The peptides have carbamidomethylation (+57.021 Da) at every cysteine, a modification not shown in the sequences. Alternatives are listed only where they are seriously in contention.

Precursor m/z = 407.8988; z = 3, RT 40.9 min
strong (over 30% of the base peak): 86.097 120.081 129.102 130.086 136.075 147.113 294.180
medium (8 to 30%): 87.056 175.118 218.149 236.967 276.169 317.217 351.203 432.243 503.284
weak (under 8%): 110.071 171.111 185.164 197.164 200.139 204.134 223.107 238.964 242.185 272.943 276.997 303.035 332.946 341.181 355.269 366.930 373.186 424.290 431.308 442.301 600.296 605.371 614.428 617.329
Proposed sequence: KIISYNADVAK (confidence 99%)
Modifications: none
Elemental formula: C55H92N14O17
Precursor error: -1.6 ppm
Intensity explained: 73%
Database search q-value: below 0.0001
Source protein: Rieske [2Fe-2S] oxygenase (BATR1942_02845, A0ABM5LUR7)
Location: 405-415
Species: Bacillus atrophaeus
Fragment ions: 86.10 = L/I immonium, 87.06 = N immonium, 129.10 = y1-18, 130.09 = y1-17, 136.08 = Y immonium, 147.11 = y1, 171.11 = internal VA, 200.14 = y2-18, 218.15 = y2, 242.19 = b2, 294.18 = b5-18^2, 317.22 = y3, 351.20 = b6-18^2, 355.27 = b3, 424.29 = b4-18, 432.24 = y4, 442.30 = b4, 503.28 = y5, 600.30 = y6-17, 605.37 = b5, 617.33 = y6

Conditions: Source species: Bacillus atrophaeus ATCC 9372. The peptides come from proteins digested with trypsin. Mass spectrometer: Q Exactive HF.